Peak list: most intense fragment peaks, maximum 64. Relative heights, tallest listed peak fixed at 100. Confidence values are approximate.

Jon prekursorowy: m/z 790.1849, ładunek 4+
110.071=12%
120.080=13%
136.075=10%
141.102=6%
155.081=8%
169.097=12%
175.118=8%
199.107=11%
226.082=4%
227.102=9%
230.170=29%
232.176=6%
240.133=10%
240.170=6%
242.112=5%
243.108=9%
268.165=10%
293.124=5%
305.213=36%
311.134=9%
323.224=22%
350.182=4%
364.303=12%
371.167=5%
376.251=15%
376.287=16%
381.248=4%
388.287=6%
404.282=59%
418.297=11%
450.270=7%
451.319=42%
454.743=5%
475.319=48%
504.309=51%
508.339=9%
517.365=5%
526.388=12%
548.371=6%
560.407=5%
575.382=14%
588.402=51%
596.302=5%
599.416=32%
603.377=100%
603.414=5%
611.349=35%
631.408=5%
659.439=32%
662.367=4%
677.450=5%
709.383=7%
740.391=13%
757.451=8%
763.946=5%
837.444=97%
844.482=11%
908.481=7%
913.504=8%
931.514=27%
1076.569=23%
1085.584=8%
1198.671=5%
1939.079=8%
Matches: {"(+304.21)-AQVPGSSPGLLSLSLNQQPAAPEC(+57.02)K(+304.21)": "high"}
Modifications: a TMTpro tag on the N-terminus, carbamidomethylation on C24 and a TMTpro tag on K25
Monoisotopic mass: 3156.7098 Da
Precursor mass error: +0.2 ppm
Share of listed intensity explained: 55%
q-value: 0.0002
From protein: THO complex subunit 6 homolog (Thoc6, Q5U4D9)
Observed mass: 3156.710 Da
Order not fixed by the main ion series: P4-G5, P8-G9, L11-Q18, P19-A20
Fragment ions: 603.377: b3; 837.444: y4; 504.309: b2; 451.319: y1; 305.213: tag ion; 611.349: y2; 931.514: b7; 1076.569: y7; 376.251: b1; 575.382: a3; 740.391: y3; 169.097: PA internal; 199.107: PE-CO internal; 844.482: b6; 240.133: PAA internal; 268.165: PGL internal; 243.108: NQ internal; 227.102: PE internal; 913.504: b7-H2O; 155.081: PG internal; 1085.584: b9; 757.451: b5; 908.481: y5; 141.102: PA-CO internal; 454.743: y5²⁺; 242.112: PGS internal; 371.167: NQQ internal; 1198.671: b10; 381.248: PGLL internal

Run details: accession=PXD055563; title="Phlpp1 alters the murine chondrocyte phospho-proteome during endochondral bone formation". Sample organism: Mus musculus. Experimental condition: material: chondrocytes; extract: total protein (unenriched); fraction: 11. enzyme=trypsin. What were the spectra measured on? Orbitrap Fusion Lumos.